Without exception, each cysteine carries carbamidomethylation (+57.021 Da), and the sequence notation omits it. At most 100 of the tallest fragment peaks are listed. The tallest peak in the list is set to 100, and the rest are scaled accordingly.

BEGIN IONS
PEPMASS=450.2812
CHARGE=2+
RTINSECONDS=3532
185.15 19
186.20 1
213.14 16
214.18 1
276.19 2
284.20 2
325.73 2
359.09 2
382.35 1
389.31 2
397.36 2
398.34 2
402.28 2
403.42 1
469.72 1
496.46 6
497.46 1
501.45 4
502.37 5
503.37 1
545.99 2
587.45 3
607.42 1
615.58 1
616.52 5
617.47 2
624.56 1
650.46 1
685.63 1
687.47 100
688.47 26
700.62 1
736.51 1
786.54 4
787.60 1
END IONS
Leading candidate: LVANLLEK
Conf.: near certain, 99%
Mods: none
Theoretical neutral mass: 898.5488 Da
Intensity explained: 82%
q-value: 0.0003
Protein: ribose-phosphate diphosphokinase (prsA, Q5ZZN2)
Residues: 116-123
Matched peaks: a2 at 185.15, b2 at 213.14, b3 at 284.20, b4 at 398.34, y4 at 502.37, y4 isotope at 503.37, y5 at 616.52, y5 isotope at 617.47, y6 at 687.47, y6 isotope at 688.47, y7 at 786.54, y7 isotope at 787.60

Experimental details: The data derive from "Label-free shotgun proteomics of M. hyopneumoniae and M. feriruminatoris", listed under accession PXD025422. Species in the dataset: Mesomycoplasma hyopneumoniae 232 and Mycoplasma feriruminatoris. Sample details: strain: 232; material: cells; medium: Hayflick medium without glucose with 0.5% sodium pyruvate; time: 48 h growth. Enzyme used for proteolysis: trypsin. How were the spectra acquired? On LTQ Orbitrap Velos, using CID. Fragment tolerance: 0.5 m/z.